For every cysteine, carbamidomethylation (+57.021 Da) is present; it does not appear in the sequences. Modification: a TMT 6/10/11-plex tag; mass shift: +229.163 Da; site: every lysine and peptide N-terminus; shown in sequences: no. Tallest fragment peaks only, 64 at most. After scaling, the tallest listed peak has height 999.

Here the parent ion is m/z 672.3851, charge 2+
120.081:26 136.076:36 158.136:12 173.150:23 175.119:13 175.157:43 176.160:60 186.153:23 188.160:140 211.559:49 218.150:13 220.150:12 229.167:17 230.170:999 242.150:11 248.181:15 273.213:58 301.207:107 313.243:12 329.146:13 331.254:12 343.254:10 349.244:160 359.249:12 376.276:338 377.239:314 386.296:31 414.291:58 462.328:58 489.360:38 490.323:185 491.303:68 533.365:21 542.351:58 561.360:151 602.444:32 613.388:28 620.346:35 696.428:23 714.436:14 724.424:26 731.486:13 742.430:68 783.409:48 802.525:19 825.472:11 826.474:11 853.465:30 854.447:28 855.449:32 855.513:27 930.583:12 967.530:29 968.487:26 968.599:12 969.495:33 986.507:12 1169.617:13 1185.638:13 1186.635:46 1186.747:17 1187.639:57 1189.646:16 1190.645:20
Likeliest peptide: FLAYEDK (prob. 99%)
Modified residues: only the fixed ones | Molecular formula: C58[13C]8H100N10[15N]2O17 | Theoretical neutral mass: 1342.7538 Da | Precursor mass error: +1.3 ppm | Matched intensity: 66% | Bond coverage: 6 of 6 | Peptide ends: one end was not made by the enzyme
Identified fragments:
120.081 26 immonium F
136.076 36 immonium Y
158.136 12 none
173.150 23 none
175.119 13 none
175.157 43 none
176.160 60 none
186.153 23 none
188.160 140 none
211.559 49 none
218.150 13 none
220.150 12 none
229.167 17 none
230.170 999 intact tag
242.150 11 none
248.181 15 none
273.213 58 none
301.207 107 none
313.243 12 none
329.146 13 none
331.254 12 none
343.254 10 none
349.244 160 a1
359.249 12 y1-NH3
376.276 338 y1
377.239 314 b1
386.296 31 none
414.291 58 none
462.328 58 a2
489.360 38 none
490.323 185 b2
491.303 68 y2
533.365 21 a3
542.351 58 none
561.360 151 b3
602.444 32 none
613.388 28 none
620.346 35 y3
696.428 23 a4
714.436 14 none
724.424 26 b4
731.486 13 none
742.430 68 none
783.409 48 y4
802.525 19 none
825.472 11 a5
826.474 11 none
853.465 30 b5
854.447 28 y5
855.449 32 none
855.513 27 none
930.583 12 none
967.530 29 y6
968.487 26 b6
968.599 12 none
969.495 33 none
986.507 12 none
1169.617 13 none
1185.638 13 none
1186.635 46 none
1186.747 17 none
1187.639 57 none
1189.646 16 none
1190.645 20 none

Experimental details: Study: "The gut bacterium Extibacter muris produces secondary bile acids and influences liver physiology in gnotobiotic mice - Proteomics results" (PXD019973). The sample originates from Mus musculus. Sample conditions: material: liver. Proteolysis: trypsin. Spectra were acquired on Q Exactive HF.